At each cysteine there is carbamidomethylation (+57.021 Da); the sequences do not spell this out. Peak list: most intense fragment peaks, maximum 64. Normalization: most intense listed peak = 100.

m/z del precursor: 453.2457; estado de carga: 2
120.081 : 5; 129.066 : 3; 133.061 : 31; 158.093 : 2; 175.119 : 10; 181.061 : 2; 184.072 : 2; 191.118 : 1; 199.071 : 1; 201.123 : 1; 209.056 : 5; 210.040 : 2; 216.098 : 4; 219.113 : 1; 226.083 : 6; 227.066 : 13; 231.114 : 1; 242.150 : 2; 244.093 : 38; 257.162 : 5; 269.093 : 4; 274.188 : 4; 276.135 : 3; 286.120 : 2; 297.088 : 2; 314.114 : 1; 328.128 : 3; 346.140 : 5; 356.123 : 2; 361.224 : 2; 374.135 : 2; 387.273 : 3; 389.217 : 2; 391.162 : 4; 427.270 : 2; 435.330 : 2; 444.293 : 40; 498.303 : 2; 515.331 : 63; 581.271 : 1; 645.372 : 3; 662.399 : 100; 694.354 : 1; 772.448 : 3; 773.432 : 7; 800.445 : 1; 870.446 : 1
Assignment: DQFAGLVR (confidence 99%)
Modified residues: none; Mass error: +0.2 ppm; Share of listed intensity explained: 81%; Backbone bonds with an ion: 6 of 7; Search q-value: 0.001
Marked peaks:
120.081 immonium F
129.066 int. AG
158.093 y1-NH3
175.119 y1
191.118 int. FA-CO
216.098 a2
219.113 int. FA
226.083 b2-H2O
227.066 b2-NH3
242.150 int. AGL
244.093 b2
257.162 y2-NH3
274.188 y2
276.135 int. QF
374.135 b3-NH3
387.273 y3
389.217 int. FAGL
391.162 b3
427.270 y4-NH3
444.293 y4
498.303 y5-NH3
515.331 y5
645.372 y6-NH3
662.399 y6
773.432 y7-NH3

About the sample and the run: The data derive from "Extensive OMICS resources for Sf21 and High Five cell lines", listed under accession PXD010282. The study covers Spodoptera frugiperda and Trichoplusia ni. Sample details: strain: High Five; material: cells; extract: tryptic peptides, high pH reversed-phase prefractionated; method: MaxQuant Andromeda peak list, HCD FTMS. The proteins had been digested by trypsin. Fragment m/z values are singly charged equivalents where a charge could be assigned, and as recorded otherwise.